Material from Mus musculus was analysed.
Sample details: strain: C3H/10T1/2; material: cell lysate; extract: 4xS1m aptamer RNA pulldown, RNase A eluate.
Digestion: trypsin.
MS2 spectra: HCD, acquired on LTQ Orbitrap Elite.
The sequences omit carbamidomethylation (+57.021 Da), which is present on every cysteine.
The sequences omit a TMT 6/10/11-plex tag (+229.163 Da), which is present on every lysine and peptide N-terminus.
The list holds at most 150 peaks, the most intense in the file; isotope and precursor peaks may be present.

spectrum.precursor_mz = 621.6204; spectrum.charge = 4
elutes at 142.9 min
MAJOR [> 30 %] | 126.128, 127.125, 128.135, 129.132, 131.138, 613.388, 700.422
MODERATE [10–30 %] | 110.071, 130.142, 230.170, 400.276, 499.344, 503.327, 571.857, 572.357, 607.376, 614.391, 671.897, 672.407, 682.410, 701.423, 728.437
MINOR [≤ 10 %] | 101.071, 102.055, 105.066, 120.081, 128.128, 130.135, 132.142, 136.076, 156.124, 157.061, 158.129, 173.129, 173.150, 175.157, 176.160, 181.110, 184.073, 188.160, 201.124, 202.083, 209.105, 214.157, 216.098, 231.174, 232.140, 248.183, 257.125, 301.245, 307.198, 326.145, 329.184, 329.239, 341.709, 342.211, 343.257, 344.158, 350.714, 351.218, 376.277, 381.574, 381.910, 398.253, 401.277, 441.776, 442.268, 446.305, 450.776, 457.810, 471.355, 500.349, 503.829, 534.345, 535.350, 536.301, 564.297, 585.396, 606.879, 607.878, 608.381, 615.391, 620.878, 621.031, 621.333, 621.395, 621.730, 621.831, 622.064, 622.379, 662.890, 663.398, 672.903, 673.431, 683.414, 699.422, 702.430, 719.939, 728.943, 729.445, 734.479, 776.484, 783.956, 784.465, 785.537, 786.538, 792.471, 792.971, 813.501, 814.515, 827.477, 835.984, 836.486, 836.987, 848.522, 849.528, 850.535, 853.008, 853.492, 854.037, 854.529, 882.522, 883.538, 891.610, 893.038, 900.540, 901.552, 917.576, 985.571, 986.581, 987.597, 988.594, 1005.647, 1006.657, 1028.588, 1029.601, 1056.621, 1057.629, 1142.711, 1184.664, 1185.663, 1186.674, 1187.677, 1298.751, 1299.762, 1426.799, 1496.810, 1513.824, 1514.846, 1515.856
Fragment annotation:
- immonium Q, 101.07
- immonium E, 102.06
- immonium H, 110.07
- tag reporter, 126.13
- tag reporter, 127.13
- tag reporter, 128.13
- tag reporter, 128.14
- tag reporter, 129.13
- tag reporter, 130.14
- tag reporter, 130.14
- tag reporter, 131.14
- tag reporter 13C, 132.14
- int SL-CO, 173.13
- int AH-CO, 181.11
- int NS-H2O, 184.07
- int SL, 201.12
- int NS, 202.08
- int AH, 209.11
- int SQ, 216.10
- cleaved tag, 230.17
- cleaved tag 13C, 231.17
- a1, 301.25
- int LSQ, 329.18
- b1, 329.24
- y1, 376.28
- y6 3+, 381.57
- y6 3+ 13C, 381.91
- b2, 400.28
- b2 13C, 401.28
- int LSQL, 442.27
- y4 2+, 446.31
- b3, 499.34
- b3 13C, 500.35
- y5 2+, 503.33
- y5 2+ 13C, 503.83
- y3, 534.35
- y3 13C, 535.35
- y6 2+, 571.86
- y6 2+ 13C, 572.36
- a4, 585.40
- y7 2+, 607.38
- y7 2+ 13C, 607.88
- y7 2+ 13C2, 608.38
- b4, 613.39
- b4 13C, 614.39
- b4 13C2, 615.39
- y8-H2O 2+, 662.89
- y8 2+, 671.90
- b5-H2O, 682.41
- b5-H2O 13C, 683.41
- b5, 700.42
- b5 13C, 701.42
- b5 13C2, 702.43
- y9 2+, 728.44
- y9 2+ 13C, 728.94
- y9 2+ 13C2, 729.45
- y10-NH3 2+, 783.96
- y10-NH3 2+ 13C, 784.47
- y10 2+, 792.47
- y10 2+ 13C, 792.97
- b6, 813.50
- y11-NH3 2+, 827.48
- y11 2+, 835.98
- y11 2+ 13C, 836.49
- y11 2+ 13C2, 836.99
- b7-H2O, 882.52
- y4, 891.61
- b7, 900.54
- b7 13C, 901.55
- y5, 1005.65
- y5 13C, 1006.66
- b8, 1028.59
- y6, 1142.71
Top candidate: VAVNSLSQLEAHNKGTK
Confidence: confident, 99%
Modified residues: only the fixed ones; Formula: C100[13C]12H190N27[15N]3O32; Calculated mass: 2482.4476 Da; Bonds covered: 15 of 16